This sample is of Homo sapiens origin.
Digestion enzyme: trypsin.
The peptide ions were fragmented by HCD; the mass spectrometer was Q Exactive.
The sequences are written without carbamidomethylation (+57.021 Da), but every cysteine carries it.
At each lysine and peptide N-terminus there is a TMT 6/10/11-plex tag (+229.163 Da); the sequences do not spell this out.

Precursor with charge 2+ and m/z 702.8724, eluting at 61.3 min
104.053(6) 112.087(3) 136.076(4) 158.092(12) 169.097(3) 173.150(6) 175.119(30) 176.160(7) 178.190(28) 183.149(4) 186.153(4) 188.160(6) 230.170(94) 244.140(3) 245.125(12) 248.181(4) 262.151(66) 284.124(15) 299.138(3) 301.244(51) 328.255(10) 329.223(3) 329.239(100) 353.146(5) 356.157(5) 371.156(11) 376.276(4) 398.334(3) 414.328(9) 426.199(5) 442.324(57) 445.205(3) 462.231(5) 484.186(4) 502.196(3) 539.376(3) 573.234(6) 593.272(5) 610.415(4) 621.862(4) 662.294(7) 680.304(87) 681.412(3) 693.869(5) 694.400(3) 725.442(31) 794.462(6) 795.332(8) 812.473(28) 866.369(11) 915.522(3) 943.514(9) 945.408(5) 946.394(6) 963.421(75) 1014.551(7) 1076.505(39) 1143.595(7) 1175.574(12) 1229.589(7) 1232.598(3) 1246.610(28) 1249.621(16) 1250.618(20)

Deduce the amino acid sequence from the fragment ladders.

Given a precursor m/z of 702.8724 and a charge of 2+, the neutral mass equals 1403.730 Da.

y ladder (C-terminus first), start = water + proton (19.018):
y1 175.119: +156.101 = R
y2 262.151: +87.032 = S
y4 462.231: +200.080 = a gap that could be A + E
y5 593.272: +131.041 = M
y6 680.304: +87.032 = S
y7 795.332: +115.028 = perhaps D
y8 866.369: +71.037 = A
y9 963.421: +97.052 = P
y10 1076.505: +113.084 = L/I
Last y -> MH+ (whole peptide): 328.23 = V with the terminal +229.16

Beginning at a proton (1.007), read the b ions from the N-terminus:
b1 329.239: +328.232 = V with the terminal +229.16
b2 442.324: +113.085 = L/I
b3 539.376: +97.052 = P
b4 610.415: +71.039 = A
b5 725.442: +115.027 = perhaps D
b6 812.473: +87.031 = S
b7 943.514: +131.041 = M
b8 1014.551: +71.037 = A
b9 1143.595: +129.044 = E
From the last b ion to the whole peptide (MH+ - H2O): 243.13 = a gap that could be R + S

These singly charged ions give only part of the sequence: VLPA<115.027>SMAESR. Leu and Ile weigh the same, so both are written L.

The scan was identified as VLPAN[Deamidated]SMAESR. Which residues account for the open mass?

115.027: N[Deamidated], 115.027 by calculation
Whole peptide: calculated 1403.728 Da, measured 1403.730.

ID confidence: 0.99
Assignments: 104.053 (imm M) | 112.087 (imm R-NH3) | 158.092 (y1-NH3) | 169.097 (int(PA)) | 175.119 (y1) | 230.170 (tag ion) | 244.140 (y2-H2O) | 245.125 (y2-NH3) | 262.151 (y2) | 284.124 (int(PAN[Deamidated])) | 301.244 (a1) | 329.239 (b1) | 371.156 (int(PAN[Deamidated]S)) | 414.328 (a2) | 442.324 (b2) | 445.205 (y4-NH3) | 462.231 (y4) | 502.196 (int(PAN[Deamidated]SM)) | 539.376 (b3) | 573.234 (int(PAN[Deamidated]SMA)) | 593.272 (y5) | 610.415 (b4) | 662.294 (y6-H2O) | 680.304 (y6) | 693.869 (prec-H2O^2) | 725.442 (b5) | 794.462 (b6-H2O) | 795.332 (y7) | 812.473 (b6) | 866.369 (y8) | 915.522 (a7) | 943.514 (b7) | 945.408 (y9-H2O) | 946.394 (y9-NH3) | 963.421 (y9) | 1014.551 (b8) | 1076.505 (y10) | 1143.595 (b9)